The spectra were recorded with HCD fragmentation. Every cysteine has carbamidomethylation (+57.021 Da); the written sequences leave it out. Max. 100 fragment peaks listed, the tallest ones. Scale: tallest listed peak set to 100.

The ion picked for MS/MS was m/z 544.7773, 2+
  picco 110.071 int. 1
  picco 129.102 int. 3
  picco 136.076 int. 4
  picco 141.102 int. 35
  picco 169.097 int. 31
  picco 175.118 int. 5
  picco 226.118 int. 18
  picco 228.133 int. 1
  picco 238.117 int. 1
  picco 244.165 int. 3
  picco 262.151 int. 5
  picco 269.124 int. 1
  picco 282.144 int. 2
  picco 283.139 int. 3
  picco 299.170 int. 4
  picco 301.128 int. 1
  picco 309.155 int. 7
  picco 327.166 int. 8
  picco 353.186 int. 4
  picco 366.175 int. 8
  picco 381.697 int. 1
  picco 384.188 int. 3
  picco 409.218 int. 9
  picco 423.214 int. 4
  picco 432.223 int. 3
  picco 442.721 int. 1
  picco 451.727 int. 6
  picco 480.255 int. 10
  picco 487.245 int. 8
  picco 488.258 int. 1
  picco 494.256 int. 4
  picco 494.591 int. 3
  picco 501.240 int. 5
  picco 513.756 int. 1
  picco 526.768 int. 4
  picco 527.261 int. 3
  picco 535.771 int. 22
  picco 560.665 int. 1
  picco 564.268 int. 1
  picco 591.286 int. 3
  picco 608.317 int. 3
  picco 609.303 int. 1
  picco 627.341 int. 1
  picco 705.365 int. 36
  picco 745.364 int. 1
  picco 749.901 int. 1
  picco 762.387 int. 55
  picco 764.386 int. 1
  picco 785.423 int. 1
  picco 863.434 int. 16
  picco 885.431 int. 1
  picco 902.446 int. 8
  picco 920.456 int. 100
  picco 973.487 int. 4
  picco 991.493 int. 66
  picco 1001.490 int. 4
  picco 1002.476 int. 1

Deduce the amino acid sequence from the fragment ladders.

The precursor's neutral mass is 1087.540 Da, given m/z 544.7773 and charge 2+.

y ladder, read from the C-terminal end, beginning with water plus a proton (19.018):
y1 175.118: +156.100 = R
y2 262.151: +87.033 = S
y3 409.218: +147.067 = F
y4 480.255: +71.037 = A
y5 608.317: +128.062 = Q
y6 705.365: +97.048 = P
y7 762.387: +57.022 = G
y8 863.434: +101.047 = T
y9 920.456: +57.022 = G
y10 991.493: +71.037 = A
Mass difference, last y ion to MH+: 97.05 = P

For the b series, read from the N-terminus and start from a proton (1.007):
b2 169.097: +168.090 = maybe A + P; order not shown
b3 226.118: +57.021 = G
b4 327.166: +101.048 = T
b5 384.188: +57.022 = G
b7 609.303: +225.115 = maybe P + Q; order not shown

The peptide in the match is PAGTGPQAFSR, at 1087.541 Da by calculation.

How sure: 99%
Interpreted peaks:
ion	m/z
a2+	141.102
b2+	169.097
y1+	175.118
b3+	226.118
y2+	262.151
GPQ internal	283.139
a4+	299.170
b4-H2O+	309.155
b4+	327.166
y6++	353.186
b5-H2O+	366.175
y7++	381.697
b5+	384.188
y3+	409.218
y8-H2O++	423.214
y8++	432.223
y9-H2O++	451.727
y4+	480.255
y10-H2O++	487.245
precursor-H2O++	535.771
b7-H2O+	591.286
y5+	608.317
b7+	609.303
y6+	705.365
y7-NH3+	745.364
y7+	762.387
y8+	863.434
y9-H2O+	902.446
y9+	920.456
y10-H2O+	973.487
y10+	991.493